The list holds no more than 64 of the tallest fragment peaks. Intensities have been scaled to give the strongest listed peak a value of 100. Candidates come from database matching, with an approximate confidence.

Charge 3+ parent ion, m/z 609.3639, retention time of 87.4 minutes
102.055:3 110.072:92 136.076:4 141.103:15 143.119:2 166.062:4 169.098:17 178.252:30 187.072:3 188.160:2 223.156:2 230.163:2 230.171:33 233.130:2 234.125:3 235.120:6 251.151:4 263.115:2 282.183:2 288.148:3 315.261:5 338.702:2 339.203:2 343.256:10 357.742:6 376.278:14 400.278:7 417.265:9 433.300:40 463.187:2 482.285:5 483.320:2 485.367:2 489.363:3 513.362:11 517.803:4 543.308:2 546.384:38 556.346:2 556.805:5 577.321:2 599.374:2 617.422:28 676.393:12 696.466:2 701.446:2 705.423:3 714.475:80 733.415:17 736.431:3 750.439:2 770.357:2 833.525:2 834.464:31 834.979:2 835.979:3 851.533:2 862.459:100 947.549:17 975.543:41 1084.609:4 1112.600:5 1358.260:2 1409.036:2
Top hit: [+229.1629]-IGLM[+31.9898]GEIHPALGK[+229.1629] [90%]
Formula: C76[13C]8H142N18[15N]2O22S | Calculated mass: 1825.0537 Da | Precursor mass error: +8.8 ppm | Precursor neutral mass: 1825.070 Da
What each peak is:
- 862.459: b6
- 110.072: imm(H)
- 714.475: y5
- 975.543: b7
- 433.300: y2
- 546.384: y3
- 230.171: tag ion
- 834.464: a6
- 617.422: y4
- 947.549: a7
- 733.415: b5
- 169.098: int PA
- 141.103: int PA-CO
- 376.278: y1
- 676.393: b4
- 513.362: b3
- 343.256: b1
- 400.278: b2
- 235.120: int HP
- 357.742: y5++
- 1112.600: b8
- 315.261: a1
- 556.805: b8++
- 1084.609: a8
- 251.151: int IH
- 187.072: int GE
- 102.055: imm(E)
- 705.423: a5
- 339.203: int PALG
- 282.183: int PAL
- 851.533: y6
- 485.367: a3
- 223.156: int IH-CO
- 463.187: int LM[+31.9898]GE

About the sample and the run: The sample was prepared from Desulfitobacterium hafniense DCB-2. The sample: strain: DCB-2; material: cells; extract: OFF-Gel peptide fraction; fraction: 09. The protease here was trypsin. The spectra come from Orbitrap Fusion Lumos, and fragmentation was by HCD.